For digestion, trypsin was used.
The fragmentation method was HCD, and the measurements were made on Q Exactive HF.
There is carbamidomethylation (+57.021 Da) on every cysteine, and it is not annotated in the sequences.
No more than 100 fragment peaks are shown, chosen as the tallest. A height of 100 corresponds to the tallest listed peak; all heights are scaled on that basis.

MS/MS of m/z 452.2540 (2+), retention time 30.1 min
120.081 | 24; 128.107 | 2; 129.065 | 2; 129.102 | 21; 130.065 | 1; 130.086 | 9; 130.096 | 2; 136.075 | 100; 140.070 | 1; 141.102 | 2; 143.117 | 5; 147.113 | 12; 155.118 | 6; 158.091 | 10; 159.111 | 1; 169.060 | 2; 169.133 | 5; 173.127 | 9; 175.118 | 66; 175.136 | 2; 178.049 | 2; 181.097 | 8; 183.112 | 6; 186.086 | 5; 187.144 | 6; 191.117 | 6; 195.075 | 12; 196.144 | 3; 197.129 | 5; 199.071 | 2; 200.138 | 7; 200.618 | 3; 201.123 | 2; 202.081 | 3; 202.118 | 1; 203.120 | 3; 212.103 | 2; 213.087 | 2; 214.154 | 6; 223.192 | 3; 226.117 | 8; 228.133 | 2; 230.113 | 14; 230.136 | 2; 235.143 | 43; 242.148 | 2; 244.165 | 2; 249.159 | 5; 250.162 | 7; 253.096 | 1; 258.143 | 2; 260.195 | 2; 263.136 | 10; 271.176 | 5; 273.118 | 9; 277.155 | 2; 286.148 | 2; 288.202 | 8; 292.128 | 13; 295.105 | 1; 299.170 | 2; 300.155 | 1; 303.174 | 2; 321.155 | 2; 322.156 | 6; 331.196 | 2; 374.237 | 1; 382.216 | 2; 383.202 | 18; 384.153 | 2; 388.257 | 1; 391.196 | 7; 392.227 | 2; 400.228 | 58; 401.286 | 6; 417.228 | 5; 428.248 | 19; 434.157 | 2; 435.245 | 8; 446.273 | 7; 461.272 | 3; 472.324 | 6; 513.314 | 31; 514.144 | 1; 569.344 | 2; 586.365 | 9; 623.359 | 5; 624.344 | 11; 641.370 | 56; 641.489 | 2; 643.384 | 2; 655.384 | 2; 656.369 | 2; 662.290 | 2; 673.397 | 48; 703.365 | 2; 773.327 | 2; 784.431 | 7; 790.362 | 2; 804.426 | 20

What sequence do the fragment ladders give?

For precursor m/z 452.2540 and charge 2+: neutral mass 902.493 Da.

y fragments, read from the C-terminus, starting with one water and one proton (19.018):
y1 175.118: +156.100 = R
y2 303.174: +128.056 = Q
y3 400.228: +97.054 = P
y4 513.314: +113.086 = L/I
y5 641.370: +128.056 = Q
y6 804.426: +163.056 = Y
Remainder from the last y ion to MH+: 99.07 = V

Reading the b ions from the N-terminus, with a proton (1.007) as the start:
b2 263.136: +262.129 = perhaps V + Y (order unknown)
b3 391.196: +128.060 = Q

The peptide assignment is VYQIPQR, for which the calculated mass is 902.497 Da. The mass differences alone cannot distinguish L from I.

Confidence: 99%
Peak assignments: 136.075 imm(Y), 158.091 y1-NH3, 175.118 y1, 214.154 QI-CO internal, 226.117 PQ internal, 235.143 a2, 242.148 QI internal, 263.136 b2, 286.148 y2-NH3, 292.128 YQ internal, 303.174 y2, 382.216 y3-H2O, 383.202 y3-NH3, 391.196 b3, 400.228 y3, 513.314 y4, 624.344 y5-NH3, 641.370 y5, 804.426 y6